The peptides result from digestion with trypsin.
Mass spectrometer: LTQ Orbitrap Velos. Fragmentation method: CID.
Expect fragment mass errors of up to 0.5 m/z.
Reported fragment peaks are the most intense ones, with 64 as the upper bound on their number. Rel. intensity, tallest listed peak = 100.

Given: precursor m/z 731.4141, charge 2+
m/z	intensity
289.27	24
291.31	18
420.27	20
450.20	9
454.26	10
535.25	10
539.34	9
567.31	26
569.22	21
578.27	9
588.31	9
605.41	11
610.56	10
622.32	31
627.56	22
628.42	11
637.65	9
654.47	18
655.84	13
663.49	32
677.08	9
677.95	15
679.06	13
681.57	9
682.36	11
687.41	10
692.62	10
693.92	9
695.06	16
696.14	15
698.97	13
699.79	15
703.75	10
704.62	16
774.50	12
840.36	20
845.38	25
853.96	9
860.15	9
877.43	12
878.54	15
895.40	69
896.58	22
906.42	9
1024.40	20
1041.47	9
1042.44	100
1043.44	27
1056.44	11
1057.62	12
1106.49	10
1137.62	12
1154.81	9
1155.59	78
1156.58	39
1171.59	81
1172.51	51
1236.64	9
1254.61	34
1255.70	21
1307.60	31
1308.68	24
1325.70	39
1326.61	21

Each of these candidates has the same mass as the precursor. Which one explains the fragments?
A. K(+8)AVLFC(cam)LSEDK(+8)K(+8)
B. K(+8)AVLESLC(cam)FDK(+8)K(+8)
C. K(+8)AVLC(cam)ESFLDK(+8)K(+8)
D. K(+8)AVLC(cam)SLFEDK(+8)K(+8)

Answer: A

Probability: 99%
What each peak is:
| m/z | ion |
|---|---|
| 291.31 | y2 |
| 420.27 | b4 |
| 535.25 | y4 |
| 539.34 | a5 |
| 567.31 | b5 |
| 578.27 | y9 2+ |
| 622.32 | y5 |
| 654.47 | b11 2+ or y11-H2O 2+ |
| 663.49 | y11 2+ |
| 840.36 | b7 |
| 877.43 | y7-H2O |
| 895.40 | y7 |
| 896.58 | y7 isotope |
| 1042.44 | y8 |
| 1043.44 | y8 isotope |
| 1056.44 | b9 |
| 1155.59 | y9 |
| 1156.58 | y9 isotope |
| 1171.59 | b10 |
| 1172.51 | b10 isotope |
| 1236.64 | y10-H2O |
| 1254.61 | y10 |
| 1255.70 | y10 isotope |
| 1307.60 | b11 |
| 1325.70 | y11 |
| 1326.61 | y11 isotope |